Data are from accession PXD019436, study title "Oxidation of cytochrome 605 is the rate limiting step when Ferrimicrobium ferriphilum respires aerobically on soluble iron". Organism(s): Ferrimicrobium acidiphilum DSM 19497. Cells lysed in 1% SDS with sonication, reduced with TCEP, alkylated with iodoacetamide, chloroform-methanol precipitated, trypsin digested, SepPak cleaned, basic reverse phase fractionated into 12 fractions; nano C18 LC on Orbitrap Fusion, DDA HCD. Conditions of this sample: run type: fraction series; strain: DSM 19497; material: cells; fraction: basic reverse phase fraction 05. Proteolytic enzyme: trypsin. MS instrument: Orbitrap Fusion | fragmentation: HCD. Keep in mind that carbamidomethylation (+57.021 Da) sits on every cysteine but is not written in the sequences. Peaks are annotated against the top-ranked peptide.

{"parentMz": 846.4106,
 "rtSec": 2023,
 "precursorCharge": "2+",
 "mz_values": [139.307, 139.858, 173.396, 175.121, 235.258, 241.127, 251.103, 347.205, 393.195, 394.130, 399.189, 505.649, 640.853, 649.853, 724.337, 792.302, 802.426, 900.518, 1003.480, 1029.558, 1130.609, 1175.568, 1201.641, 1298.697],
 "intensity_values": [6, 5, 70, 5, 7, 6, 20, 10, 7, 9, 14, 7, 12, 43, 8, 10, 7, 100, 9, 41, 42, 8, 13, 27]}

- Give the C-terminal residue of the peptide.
  R = arginine.

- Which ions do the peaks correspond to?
  y1 at 175.12; y3 at 347.21; y8 at 900.52; y9 at 1029.56; y10 at 1130.61; y11 at 1201.64; y12 at 1298.70; y12^2 at 649.85; b3 at 394.13; b7 at 792.30; y12-H2O^2 at 640.85; a2 at 251.10; PATE internal at 399.19

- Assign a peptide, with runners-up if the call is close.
  DYDPATEPTELIATR
Reliability: 99%